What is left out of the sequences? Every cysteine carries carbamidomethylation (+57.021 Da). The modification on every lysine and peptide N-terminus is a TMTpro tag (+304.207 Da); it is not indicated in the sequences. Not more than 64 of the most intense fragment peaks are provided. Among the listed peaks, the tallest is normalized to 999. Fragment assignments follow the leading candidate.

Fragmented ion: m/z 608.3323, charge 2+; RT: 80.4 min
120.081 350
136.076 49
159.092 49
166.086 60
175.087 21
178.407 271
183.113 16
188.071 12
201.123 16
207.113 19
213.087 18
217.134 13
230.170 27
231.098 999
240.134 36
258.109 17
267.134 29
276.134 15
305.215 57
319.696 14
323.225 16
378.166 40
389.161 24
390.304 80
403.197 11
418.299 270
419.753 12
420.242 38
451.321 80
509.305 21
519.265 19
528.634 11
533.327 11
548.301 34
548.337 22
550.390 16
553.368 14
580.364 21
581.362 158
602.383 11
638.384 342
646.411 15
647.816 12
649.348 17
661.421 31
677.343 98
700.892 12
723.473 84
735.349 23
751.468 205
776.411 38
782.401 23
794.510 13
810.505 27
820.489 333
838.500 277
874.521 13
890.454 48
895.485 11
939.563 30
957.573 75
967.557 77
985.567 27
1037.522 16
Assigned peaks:
231.098  y2 +PD
378.166  y3 +F
418.299  b1 +I
581.362  b2 +Y
638.384  b3 +G
751.468  b4 +I
838.500  b5 +S
985.567  b6 +F
213.087  y2-H2O
820.489  b5-H2O
967.557  b6-H2O
390.304  a1
553.368  a2
723.473  a4
810.505  a5
957.573  a6
183.113  internal IS-H2O
201.123  internal IS
120.081  immonium F
136.076  immonium Y
305.215  intact tag
Putative IDs: {"IYGISFPD": "99%"}
Modified residues: only the fixed ones
Formula: C52[13C]7H87N9[15N]2O16
Matched intensity: 72%
Backbone bonds with an ion: 6 of 7
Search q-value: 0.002
Termini: one end was not made by the enzyme
Order not shown by the fragments: P7-D8

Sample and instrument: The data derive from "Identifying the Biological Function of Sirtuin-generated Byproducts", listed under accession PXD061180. Material from Homo sapiens was analysed. Conditions of this sample: strain: HCT116; material: cell lysate; extract: soluble fraction after 48-58 °C heat gradient; multiplexed treatments: water control, O-acetyl-ADP-ribose, ADP-ribose, nicotinamide, NAD, AMP (1 mM each). Proteolysis: trypsin. The instrument was Orbitrap Fusion Lumos, and the fragmentation method was HCD.